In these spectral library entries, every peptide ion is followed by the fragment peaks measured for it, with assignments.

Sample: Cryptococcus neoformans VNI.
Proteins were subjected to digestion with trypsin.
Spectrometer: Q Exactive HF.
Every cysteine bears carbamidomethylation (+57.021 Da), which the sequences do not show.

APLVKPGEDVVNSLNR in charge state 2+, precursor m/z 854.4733
51.775 / 22
69.619 / 34
70.066 / 90 (imm. P)
72.081 / 123 (imm. V)
84.045 / 26 (imm. E-H2O)
86.097 / 83 (imm. L/I)
101.071 / 31
108.329 / 21
109.382 / 21
113.469 / 24
129.102 / 154
130.050 / 81
132.723 / 23
141.102 / 51 (a2+)
147.076 / 305
169.097 / 93 (b2+)
175.119 / 90 (y1+)
183.149 / 25 (int PL-CO)
186.088 / 41
211.144 / 36 (int PL)
213.298 / 409
213.310 / 54
228.170 / 198 (int VK)
246.144 / 33
254.149 / 38
264.170 / 63 (b3-H2O+)
270.181 / 28
282.180 / 405 (b3+)
292.453 / 22
304.035 / 48
310.212 / 66 (int PLV)
314.134 / 49
341.252 / 26 (int LVK)
353.254 / 453 (a4+)
381.176 / 30
381.249 / 1000 (b4+)
400.218 / 314 (int VVNS)
438.309 / 43 (int PLVK)
456.244 / 43
474.255 / 60
509.344 / 452 (b5+)
515.241 / 26
570.286 / 32
588.297 / 52
603.320 / 33 (y5+)
606.397 / 42 (b6+)
653.323 / 37
654.310 / 33
664.352 / 97 (y12++)
668.916 / 22
671.336 / 34
672.314 / 34
702.388 / 32 (y6+)
713.887 / 61 (y13++)
745.560 / 24
828.342 / 29
836.407 / 31
930.569 / 25
1308.953 / 25
Confidence: firm, 99%

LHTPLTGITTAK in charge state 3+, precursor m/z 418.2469
56.050 / 34
69.070 / 21
70.066 / 70 (imm. P)
72.081 / 29
74.061 / 433 (y1++)
84.045 / 22
84.081 / 40 (imm. K-NH3)
86.097 / 1000 (imm. L/I)
110.071 / 31 (imm. H)
120.081 / 20
129.102 / 65 (y1-H2O+)
130.086 / 46 (y1-NH3+)
136.076 / 23
143.118 / 115 (int GI-CO)
147.113 / 104 (y1+)
159.077 / 36 (int TG)
166.061 / 18
171.113 / 48 (int GI)
185.092 / 23
187.087 / 20
200.139 / 21 (y2-H2O+)
203.116 / 18
211.132 / 76
212.527 / 98
212.539 / 34
218.150 / 101 (y2+)
234.124 / 28
239.114 / 34 (int HT)
251.150 / 145 (b2+)
256.129 / 20
258.123 / 22
267.673 / 44
272.161 / 18 (int LTG)
309.192 / 22
312.191 / 23 (int TPL)
319.197 / 104 (y3+)
320.135 / 56
332.195 / 34 (b6++)
334.188 / 17 (b3-H2O+)
337.702 / 34
346.202 / 23 (y7++)
351.700 / 40 (b7-H2O++)
352.198 / 157 (b3+)
355.198 / 22
358.208 / 22
364.161 / 170
374.549 / 16
402.235 / 20 (y4-H2O+)
405.224 / 91
412.243 / 56 (precursor-H2O+++)
420.245 / 423 (y4+)
426.236 / 16
431.238 / 24 (b4-H2O+)
449.250 / 42 (b4+)
492.789 / 20 (y10-H2O++)
533.329 / 90 (y5+)
544.324 / 68 (b5-H2O+)
562.334 / 142 (b5+)
578.304 / 30
590.350 / 280 (y6+)
684.383 / 19
691.398 / 113 (y7+)
702.392 / 44 (b7-H2O+)
720.403 / 44 (b7+)
Confidence: firm, 99%

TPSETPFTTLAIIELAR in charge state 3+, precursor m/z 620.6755
54.974 / 17
60.563 / 15
68.436 / 19
70.066 / 87 (imm. P)
72.081 / 140
74.061 / 84 (a1+)
86.097 / 1000 (imm. L/I)
105.538 / 18
108.280 / 18
110.071 / 38
120.081 / 63 (imm. F)
129.102 / 25
131.010 / 17
136.075 / 48
148.951 / 17
157.133 / 32 (int LA-CO)
169.552 / 18
175.119 / 44 (y1+)
185.128 / 34 (int LA)
187.144 / 21 (int TL-CO)
189.907 / 18
199.106 / 18 (b2+)
199.180 / 43 (int II-CO)
201.123 / 44
215.138 / 20 (int TL)
216.994 / 19
223.109 / 19
227.176 / 24 (int II)
233.089 / 15
233.873 / 21
235.107 / 34
235.144 / 23
238.736 / 18
243.133 / 34 (int IE)
246.155 / 30 (y2+)
251.103 / 28
309.279 / 18
346.176 / 30 (int TPF)
353.190 / 18
359.238 / 66 (y3+)
463.715 / 37
472.722 / 36
473.223 / 43
488.282 / 127 (y4+)
529.262 / 35
536.236 / 18
545.810 / 24
573.788 / 22
601.365 / 211 (y5+)
612.874 / 18
680.156 / 20
713.508 / 47
713.569 / 22
714.448 / 108 (y6+)
739.918 / 21
785.486 / 79 (y7+)
1549.701 / 22
1721.408 / 21
Confidence: firm, 99%

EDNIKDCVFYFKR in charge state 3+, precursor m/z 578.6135
55.055 / 57
70.065 / 134
72.081 / 1000 (imm. V)
74.060 / 80
84.045 / 97 (imm. E-H2O)
84.081 / 91 (imm. K-NH3)
86.097 / 674 (imm. L/I)
87.056 / 232 (imm. N)
101.071 / 49
102.055 / 222 (a1+)
104.053 / 51
110.071 / 67
113.071 / 69
120.081 / 792 (imm. F)
129.102 / 273
131.081 / 130
133.043 / 55 (imm. C(cam))
136.075 / 343 (imm. Y)
143.117 / 44
147.112 / 91
159.076 / 125
171.112 / 58
171.148 / 49
175.118 / 228 (y1+)
185.164 / 51
186.123 / 90
199.071 / 73
199.143 / 48
200.138 / 55
212.701 / 286
214.117 / 48
217.081 / 49 (a2+)
217.118 / 116
227.065 / 101 (b2-H2O+)
234.144 / 48
242.149 / 133
245.076 / 81 (b2+)
245.112 / 87
251.101 / 44
255.108 / 73
273.118 / 110
283.142 / 48
303.214 / 77 (y2+)
307.175 / 95 (y4++)
341.108 / 126 (b3-H2O+)
344.191 / 78
359.118 / 91 (b3+)
372.186 / 85
380.709 / 247 (y5++)
426.196 / 108
450.280 / 333 (y3+)
466.228 / 51
487.250 / 75
510.257 / 46 (y7++)
529.341 / 47
560.740 / 47
567.774 / 69 (y8++)
572.609 / 462 (precursor-H2O+++)
613.343 / 438 (y4+)
624.769 / 154
631.818 / 197 (y9++)
681.310 / 136
688.360 / 45 (y10++)
760.411 / 241 (y5+)
Confidence: firm, 99%